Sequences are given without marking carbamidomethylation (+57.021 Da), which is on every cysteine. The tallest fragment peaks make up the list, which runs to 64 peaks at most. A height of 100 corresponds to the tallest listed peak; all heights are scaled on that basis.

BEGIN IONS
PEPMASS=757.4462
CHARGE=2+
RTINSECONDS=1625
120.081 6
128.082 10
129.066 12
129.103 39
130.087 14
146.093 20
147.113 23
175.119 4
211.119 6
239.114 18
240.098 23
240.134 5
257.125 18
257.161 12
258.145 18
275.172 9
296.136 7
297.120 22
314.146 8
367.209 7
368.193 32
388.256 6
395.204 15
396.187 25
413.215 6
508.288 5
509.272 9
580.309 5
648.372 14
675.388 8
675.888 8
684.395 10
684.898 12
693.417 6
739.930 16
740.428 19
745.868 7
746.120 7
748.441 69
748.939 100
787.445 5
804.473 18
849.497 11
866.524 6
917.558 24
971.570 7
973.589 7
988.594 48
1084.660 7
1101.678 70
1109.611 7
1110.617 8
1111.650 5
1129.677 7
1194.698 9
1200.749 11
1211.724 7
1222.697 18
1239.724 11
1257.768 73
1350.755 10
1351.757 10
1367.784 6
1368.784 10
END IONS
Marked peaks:
748.939: precursor-NH3++
1257.768: y11
1101.678: y9
748.441: precursor-H2O++
988.594: y8
129.103: y1-H2O
396.187: b4-NH3
917.558: y7
240.098: b2-NH3
147.113: y1
297.120: b3-NH3
1222.697: b11-NH3
258.145: y2-NH3
239.114: b2-H2O
257.125: b2
804.473: y6
395.204: b4-H2O
648.372: y5
130.087: y1-NH3
257.161: y2-H2O
684.898: y12-NH3++
849.497: b8-NH3
1239.724: b11
1200.749: y10
1351.757: b12-NH3 iso1
1350.755: b12-NH3
1368.784: b12 iso1
684.395: b12++
509.272: b5-NH3
275.172: y2
314.146: b3
675.888: b12-H2O++ iso1
1110.617: b10-NH3 iso1
675.388: b12-H2O++
971.570: y8-NH3
296.136: b3-H2O
1109.611: b10-NH3
1084.660: y9-NH3
1211.724: a11
866.524: b8
1367.784: b12
693.417: y12++
388.256: y3
413.215: b4
580.309: b6-NH3
508.288: b5-H2O
787.445: y6-NH3
Best candidate: QQGVLALRPYLQK (0.99)
Precursor error: +0.1 ppm
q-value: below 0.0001
From protein: Methionine--tRNA ligase, cytoplasmic (MARS1, P56192)
Position in protein: 192-204
Observed mass: 1512.878 Da
Stretches of unproven order: P9-Y10

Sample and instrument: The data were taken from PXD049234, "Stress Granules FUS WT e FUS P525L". Species: Homo sapiens. The sample: material: stress granule immunoprecipitate; genotype: FUS wild type; treatment: anti-GFP pull-down (GFP-G3BP1); stress: sodium arsenite 0.5 mM. Proteolysis was carried out with trypsin. The peptide ions were fragmented by HCD; the mass spectrometer was Orbitrap Exploris 480.